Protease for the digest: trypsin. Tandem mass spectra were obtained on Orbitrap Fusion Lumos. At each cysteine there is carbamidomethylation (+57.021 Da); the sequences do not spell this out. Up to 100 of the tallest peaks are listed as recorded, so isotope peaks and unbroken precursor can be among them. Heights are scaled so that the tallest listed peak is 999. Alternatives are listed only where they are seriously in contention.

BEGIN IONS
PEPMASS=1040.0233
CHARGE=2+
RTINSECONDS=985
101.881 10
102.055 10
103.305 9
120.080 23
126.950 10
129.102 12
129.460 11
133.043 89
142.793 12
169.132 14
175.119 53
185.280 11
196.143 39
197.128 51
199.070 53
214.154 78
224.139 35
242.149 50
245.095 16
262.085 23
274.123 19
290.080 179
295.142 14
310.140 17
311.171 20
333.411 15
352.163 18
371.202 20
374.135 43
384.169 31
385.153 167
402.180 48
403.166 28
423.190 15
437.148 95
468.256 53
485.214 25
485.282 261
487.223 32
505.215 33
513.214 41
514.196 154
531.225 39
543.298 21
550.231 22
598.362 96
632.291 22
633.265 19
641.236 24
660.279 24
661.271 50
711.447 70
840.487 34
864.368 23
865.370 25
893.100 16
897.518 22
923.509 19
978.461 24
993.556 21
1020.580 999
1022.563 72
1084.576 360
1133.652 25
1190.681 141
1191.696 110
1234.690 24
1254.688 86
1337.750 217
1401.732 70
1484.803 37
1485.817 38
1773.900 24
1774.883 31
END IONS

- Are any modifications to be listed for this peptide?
  Yes. The peptide carries the following: oxidation on M10.

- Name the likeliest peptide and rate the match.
  QLCEFFGIPM(ox)EILPNVR
ID confidence: 99%

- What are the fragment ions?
  y1 at 175.119 | y4 at 485.282 | y5 at 598.362 | y6 at 711.447 | y7 at 840.487 | y9 at 1084.576 | y11 at 1254.688 | y12 at 1401.732 | b2 at 242.149 | b3 at 402.180 | b4 at 531.225 | y3-NH3 at 371.202 | y4-NH3 at 468.256 | y9-CH4SO at 1020.580 | y11-CH4SO at 1190.681 | y12-CH4SO at 1337.750 | y15-CH4SO at 1773.900 | b2-H2O at 224.139 | b3-H2O at 384.169 | b3-NH3 at 385.153 | b4-H2O at 513.214 | b4-NH3 at 514.196 | b5-H2O at 660.279 | b5-NH3 at 661.271 | b7-H2O at 864.368 | a2 at 214.154 | int PM(ox) at 245.095 | int CE-CO at 262.085 | int LC at 274.123 | int CE at 290.080 | int FF at 295.142 | int PNV at 311.171 | int FFG at 352.163 | int PM(ox)E at 374.135 | int LCE at 403.166 | int CEF at 437.148 | int IPM(ox)E at 487.223 | int LCEF at 550.231 | immonium E at 102.055 | immonium F at 120.080 | immonium C(cam) at 133.043 | b7-H2O isotope at 865.370

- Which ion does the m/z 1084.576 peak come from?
  m/z 1084.576: y9, the last 9 residues (PMEILPNVR), charge 1+.

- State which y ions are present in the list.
  y1, y4, y5, y6, y7, y9, y11 and y12.